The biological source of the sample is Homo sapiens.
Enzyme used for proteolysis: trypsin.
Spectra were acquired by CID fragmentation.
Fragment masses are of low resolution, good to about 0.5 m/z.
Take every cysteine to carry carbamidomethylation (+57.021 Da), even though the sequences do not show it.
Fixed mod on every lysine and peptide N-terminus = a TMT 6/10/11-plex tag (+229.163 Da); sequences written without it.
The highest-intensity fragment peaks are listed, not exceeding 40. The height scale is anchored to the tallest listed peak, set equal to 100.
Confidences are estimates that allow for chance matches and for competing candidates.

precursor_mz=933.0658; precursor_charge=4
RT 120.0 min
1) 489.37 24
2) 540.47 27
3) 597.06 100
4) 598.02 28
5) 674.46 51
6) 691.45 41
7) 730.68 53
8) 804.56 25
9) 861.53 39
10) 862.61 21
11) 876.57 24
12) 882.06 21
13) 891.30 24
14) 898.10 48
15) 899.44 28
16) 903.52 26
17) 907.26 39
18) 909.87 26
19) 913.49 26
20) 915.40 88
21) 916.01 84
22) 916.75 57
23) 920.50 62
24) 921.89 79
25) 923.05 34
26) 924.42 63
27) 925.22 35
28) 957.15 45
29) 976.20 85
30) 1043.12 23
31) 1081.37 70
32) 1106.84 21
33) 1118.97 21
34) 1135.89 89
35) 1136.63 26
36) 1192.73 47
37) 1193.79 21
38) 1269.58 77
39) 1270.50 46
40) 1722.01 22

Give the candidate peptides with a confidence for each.
KSEYLLPVAPSKPTAPIFLQGLSDLK
How sure: 99%

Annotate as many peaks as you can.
{"489.37": "y2", "540.47": "b5^2", "597.06": "b6^2", "674.46": "b2", "691.45": "y4", "730.68": "b9^2 or y11^2", "804.56": "y5", "861.53": "y6", "862.61": "y6 iso1", "876.57": "b18^3", "921.89": "y22^3", "957.15": "b20^3", "976.20": "b21^3 or y23^3", "1081.37": "b24^3", "1118.97": "b25^3", "1135.89": "y17^2 or b15^2", "1192.73": "b6", "1193.79": "b6 iso1", "1269.58": "y20^2"}

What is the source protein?
Myosin light chain kinase, smooth muscle (MYLK, Q15746), residues 608 to 633.

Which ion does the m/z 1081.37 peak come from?
The ion at m/z 1081.37 is b24^3, corresponding to the first 24 residues (KSEYLLPVAPSKPTAPIFLQGLSD), charge 3+.